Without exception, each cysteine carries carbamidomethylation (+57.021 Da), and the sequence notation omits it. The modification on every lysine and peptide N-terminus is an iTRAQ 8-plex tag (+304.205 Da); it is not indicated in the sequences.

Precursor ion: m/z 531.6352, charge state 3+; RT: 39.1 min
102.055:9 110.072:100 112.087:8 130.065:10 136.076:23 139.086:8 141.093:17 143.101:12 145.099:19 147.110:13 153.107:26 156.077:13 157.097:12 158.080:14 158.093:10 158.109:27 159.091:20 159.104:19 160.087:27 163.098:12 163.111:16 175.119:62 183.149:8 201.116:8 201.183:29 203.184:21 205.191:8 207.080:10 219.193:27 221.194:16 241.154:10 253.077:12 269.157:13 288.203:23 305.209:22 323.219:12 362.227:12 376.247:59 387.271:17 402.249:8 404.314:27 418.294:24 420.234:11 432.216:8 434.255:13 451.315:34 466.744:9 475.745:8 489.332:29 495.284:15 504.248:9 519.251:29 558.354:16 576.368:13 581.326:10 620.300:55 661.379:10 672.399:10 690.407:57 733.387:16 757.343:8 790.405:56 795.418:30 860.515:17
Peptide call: ALSNLGLTSQER
Confidence: high, 99%
Formula: C60[13C]7H117N20[15N]O23; Explained intensity: 35%; Bonds covered: 10 of 11; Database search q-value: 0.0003; Precursor neutral mass: 1591.884 Da
Annotated peaks:
102.055 → immonium E
112.087 → immonium R-17
158.093 → y1-17
175.119 → y1
376.247 → b1
432.216 → y3
489.332 → b2
519.251 → y4
558.354 → b3-18
576.368 → b3
620.300 → y5
672.399 → b4-18
690.407 → b4
733.387 → y6
790.405 → y7
860.515 → b6

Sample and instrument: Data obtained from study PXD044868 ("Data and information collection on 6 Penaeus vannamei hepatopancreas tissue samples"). The analysed material came from Penaeus vannamei. Experimental condition: material: hepatopancreas; treatment: white spot syndrome virus infection; time: 12 h post infection. The protease used was trypsin. Spectrometer: Q Exactive HF.